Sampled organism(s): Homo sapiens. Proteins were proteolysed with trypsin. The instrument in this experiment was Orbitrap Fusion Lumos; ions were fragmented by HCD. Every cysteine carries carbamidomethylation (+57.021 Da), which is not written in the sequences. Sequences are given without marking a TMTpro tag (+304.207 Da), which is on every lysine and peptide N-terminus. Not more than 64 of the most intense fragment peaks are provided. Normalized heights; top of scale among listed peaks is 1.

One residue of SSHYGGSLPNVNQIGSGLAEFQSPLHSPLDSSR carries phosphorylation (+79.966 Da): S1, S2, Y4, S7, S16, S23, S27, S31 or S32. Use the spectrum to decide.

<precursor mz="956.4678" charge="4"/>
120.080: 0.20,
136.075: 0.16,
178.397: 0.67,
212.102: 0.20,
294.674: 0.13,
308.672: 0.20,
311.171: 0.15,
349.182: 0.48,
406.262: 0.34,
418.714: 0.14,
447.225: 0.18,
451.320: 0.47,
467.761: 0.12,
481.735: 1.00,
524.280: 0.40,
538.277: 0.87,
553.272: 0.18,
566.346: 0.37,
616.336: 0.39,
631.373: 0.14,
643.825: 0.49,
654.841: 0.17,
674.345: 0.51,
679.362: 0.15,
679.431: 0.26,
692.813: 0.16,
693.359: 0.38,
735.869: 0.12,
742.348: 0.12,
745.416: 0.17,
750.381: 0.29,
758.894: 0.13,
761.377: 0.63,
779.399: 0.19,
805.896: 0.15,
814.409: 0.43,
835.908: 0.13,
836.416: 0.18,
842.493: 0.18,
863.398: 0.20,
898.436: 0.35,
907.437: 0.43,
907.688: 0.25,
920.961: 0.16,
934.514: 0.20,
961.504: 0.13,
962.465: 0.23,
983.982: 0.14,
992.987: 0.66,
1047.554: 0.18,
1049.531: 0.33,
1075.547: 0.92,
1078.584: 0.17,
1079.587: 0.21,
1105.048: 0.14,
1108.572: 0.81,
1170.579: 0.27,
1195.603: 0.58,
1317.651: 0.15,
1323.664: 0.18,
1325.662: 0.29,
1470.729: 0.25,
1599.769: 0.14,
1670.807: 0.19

Position of the modification: S7. Written out: SSHYGGS[Phospho]LPNVNQIGSGLAEFQSPLHSPLDSSR. A fit to b6^2 at 447.225, b4 at 779.399 and b5 at 836.416 is obtained with S7 and not with Y4. Localization to S7 is in line with b3^2 at 308.672, b3 at 616.336 and b4 at 779.399; localization to S2 is not. It is S7, and not S1, that fits b3^2 at 308.672, b3 at 616.336 and b4 at 779.399.

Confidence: 0.99
Peak labels:
y3	349.182
y6	674.345
y7	761.377
y8	898.436
y10	1108.572
y11	1195.603
y12	1323.664
y13	1470.729
y13^2	735.869
y14	1599.769
y15	1670.807
y15^2	835.908
y17^2	920.961
y19^2	992.987
y20^2	1049.531
y22^2	1170.579
y25^2	1325.662
b3	616.336
b3^2	308.672
b4	779.399
b5	836.416
b5^2	418.714
b6^2	447.225
b10^2	692.813
b11^2	742.348
b13^2	863.398
y19-H2O^2	983.982
y21-NH3^2	1105.048
b7-H3PO4	962.465
b7-H3PO4^2	481.735
b8-H3PO4	1075.547
b8-H3PO4^2	538.277
b10-H3PO4^2	643.825
b11-H3PO4^2	693.359
b12-H3PO4^2	750.381
b13-H3PO4^2	814.409
int. PN	212.102
int. PNV	311.171
int. PNVNQ	553.272
imm(F)	120.080
imm(Y)	136.075